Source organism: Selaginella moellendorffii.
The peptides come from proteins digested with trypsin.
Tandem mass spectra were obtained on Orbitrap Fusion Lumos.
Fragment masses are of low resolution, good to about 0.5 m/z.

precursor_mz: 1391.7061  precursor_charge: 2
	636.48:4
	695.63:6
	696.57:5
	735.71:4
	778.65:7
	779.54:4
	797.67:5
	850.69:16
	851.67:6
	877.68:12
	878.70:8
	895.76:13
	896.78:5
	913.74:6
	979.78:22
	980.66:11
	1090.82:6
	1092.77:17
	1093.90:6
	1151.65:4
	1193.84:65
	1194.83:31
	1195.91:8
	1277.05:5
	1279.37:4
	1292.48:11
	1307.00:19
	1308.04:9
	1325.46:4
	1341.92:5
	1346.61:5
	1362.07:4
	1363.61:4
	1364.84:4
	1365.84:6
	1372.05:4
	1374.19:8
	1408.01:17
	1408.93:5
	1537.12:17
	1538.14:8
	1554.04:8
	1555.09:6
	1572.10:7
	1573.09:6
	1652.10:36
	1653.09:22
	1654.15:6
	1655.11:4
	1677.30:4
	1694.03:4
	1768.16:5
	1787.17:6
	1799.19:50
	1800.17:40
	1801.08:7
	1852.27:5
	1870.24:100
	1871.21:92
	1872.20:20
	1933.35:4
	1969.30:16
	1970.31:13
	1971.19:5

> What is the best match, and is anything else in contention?
  VLDANTVTVAFDETITLEDVDNLFK (very strong)

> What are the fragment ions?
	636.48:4 [y5]
	695.63:6 [b7-H2O]
	696.57:5 [none]
	735.71:4 [y6]
	778.65:7 [none]
	779.54:4 [none]
	797.67:5 [b8-NH3]
	850.69:16 [y7]
	851.67:6 [y7 M+1]
	877.68:12 [none]
	878.70:8 [none]
	895.76:13 [b9-H2O]
	896.78:5 [none]
	913.74:6 [b9]
	979.78:22 [y8]
	980.66:11 [y8 M+1]
	1090.82:6 [none]
	1092.77:17 [y9]
	1093.90:6 [y9 M+1]
	1151.65:4 [none]
	1193.84:65 [y10]
	1194.83:31 [y10 M+1]
	1195.91:8 [none]
	1277.05:5 [none]
	1279.37:4 [none]
	1292.48:11 [none]
	1307.00:19 [y11]
	1308.04:9 [y11 M+1]
	1325.46:4 [none]
	1341.92:5 [none]
	1346.61:5 [none]
	1362.07:4 [none]
	1363.61:4 [none]
	1364.84:4 [none]
	1365.84:6 [none]
	1372.05:4 [none]
	1374.19:8 [none]
	1408.01:17 [y12]
	1408.93:5 [y12 M+1]
	1537.12:17 [y13]
	1538.14:8 [y13 M+1]
	1554.04:8 [none]
	1555.09:6 [none]
	1572.10:7 [b15-H2O]
	1573.09:6 [none]
	1652.10:36 [y14]
	1653.09:22 [y14 M+1]
	1654.15:6 [none]
	1655.11:4 [none]
	1677.30:4 [none]
	1694.03:4 [none]
	1768.16:5 [none]
	1787.17:6 [b17-NH3]
	1799.19:50 [y15]
	1800.17:40 [y15 M+1]
	1801.08:7 [none]
	1852.27:5 [y16-H2O]
	1870.24:100 [y16]
	1871.21:92 [y16 M+1]
	1872.20:20 [none]
	1933.35:4 [b18]
	1969.30:16 [y17]
	1970.31:13 [y17 M+1]
	1971.19:5 [none]

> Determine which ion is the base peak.
It is y16 at m/z 1870.24: the last 16 residues (AFDETITLEDVDNLFK), charge 1+.

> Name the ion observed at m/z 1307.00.
The annotation at m/z 1307.00 is y11, which stands for the last 11 residues (ITLEDVDNLFK), charge 1+.